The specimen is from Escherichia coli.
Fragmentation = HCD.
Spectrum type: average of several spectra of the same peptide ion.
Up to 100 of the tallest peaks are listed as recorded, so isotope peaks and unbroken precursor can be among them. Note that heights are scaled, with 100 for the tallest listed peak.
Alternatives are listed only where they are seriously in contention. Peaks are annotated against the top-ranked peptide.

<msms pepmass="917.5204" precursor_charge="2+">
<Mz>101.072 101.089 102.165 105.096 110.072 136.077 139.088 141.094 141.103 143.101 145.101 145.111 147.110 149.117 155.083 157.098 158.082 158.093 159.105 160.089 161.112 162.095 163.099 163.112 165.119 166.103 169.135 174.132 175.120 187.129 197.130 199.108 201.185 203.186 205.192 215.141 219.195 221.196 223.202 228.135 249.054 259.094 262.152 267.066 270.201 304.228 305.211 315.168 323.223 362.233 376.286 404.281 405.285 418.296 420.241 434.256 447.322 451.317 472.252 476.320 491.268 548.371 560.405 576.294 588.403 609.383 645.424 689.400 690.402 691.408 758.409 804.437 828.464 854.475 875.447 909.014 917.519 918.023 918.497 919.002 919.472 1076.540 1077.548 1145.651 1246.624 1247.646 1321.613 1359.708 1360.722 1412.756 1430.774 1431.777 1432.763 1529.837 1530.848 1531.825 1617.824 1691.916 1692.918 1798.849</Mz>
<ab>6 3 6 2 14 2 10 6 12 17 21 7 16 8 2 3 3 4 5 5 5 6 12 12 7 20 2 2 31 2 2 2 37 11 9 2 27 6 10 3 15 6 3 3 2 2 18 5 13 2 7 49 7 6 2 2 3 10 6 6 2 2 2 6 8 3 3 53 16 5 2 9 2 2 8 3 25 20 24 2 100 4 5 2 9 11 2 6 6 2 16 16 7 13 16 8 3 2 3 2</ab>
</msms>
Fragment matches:
158.09	y1-NH3
175.12	y1
262.15	y2
305.21	cleaved tag
315.17	int(LNS)
376.29	a1
404.28	b1
405.29	b1 isotope
447.32	a2
472.25	y4-NH3
560.41	a3
588.40	b3
645.42	b4
689.40	y6
690.40	y6 isotope
691.41	y6 2nd isotope
804.44	y7
875.45	y8
909.01	precursor-NH3++
917.52	precursor++
918.02	precursor++ isotope
1076.54	y10
1077.55	y10 isotope
1145.65	b9
1246.62	y12
1247.65	y12 isotope
1359.71	y13
1360.72	y13 isotope
1412.76	y14-H2O
1430.77	y14
1431.78	y14 isotope
1432.76	y14 2nd isotope
ID: [+304.2054]-VALGLNSAN[+0.9840]SINISR - 99%
Mods: an iTRAQ 8-plex tag on the N-terminus and deamidation on N9; Matched intensity: 39%; Protein match: Threonine synthase (thrC, P00934); Protein positions: 204-218; Organism: Escherichia coli